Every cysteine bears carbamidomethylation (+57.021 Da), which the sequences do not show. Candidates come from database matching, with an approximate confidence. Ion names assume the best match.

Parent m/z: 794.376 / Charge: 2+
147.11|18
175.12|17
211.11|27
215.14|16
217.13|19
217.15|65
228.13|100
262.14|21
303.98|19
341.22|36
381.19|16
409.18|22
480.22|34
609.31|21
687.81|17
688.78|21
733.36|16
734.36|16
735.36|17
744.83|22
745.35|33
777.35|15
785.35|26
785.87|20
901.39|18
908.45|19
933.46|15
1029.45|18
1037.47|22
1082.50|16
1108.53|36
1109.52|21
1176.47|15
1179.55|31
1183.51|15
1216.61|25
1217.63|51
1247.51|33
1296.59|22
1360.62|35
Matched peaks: y(1) 147.11; y(2) 262.14; y(7) 901.39; y(8) 1029.45; y(9) 1176.47; y(10) 1247.51; y(11) 1360.62; y(12)++ 744.83; b(2) 228.13; b(3) 341.22; b(2)-NH3 211.11; b(8)-H2O 933.46; prec-H2O++ 785.35; prec-NH3++ 785.87
Leading candidate: VQLAM(+15.99)QTYEM(+15.99)VDK
Match confidence: 99%
Not ruled out: none
Calculated monoisotopic mass: 1586.7320 Da
Intensity explained: 39%
Cleavages seen: 8 of 12
Neutral mass: 1586.737 Da
Order not fixed by the main ion series: T7-V11

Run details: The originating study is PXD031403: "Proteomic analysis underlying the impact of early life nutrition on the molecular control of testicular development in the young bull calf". Material from Bos taurus was analysed. For digestion, trypsin was used. Instrument: Q Exactive, HCD.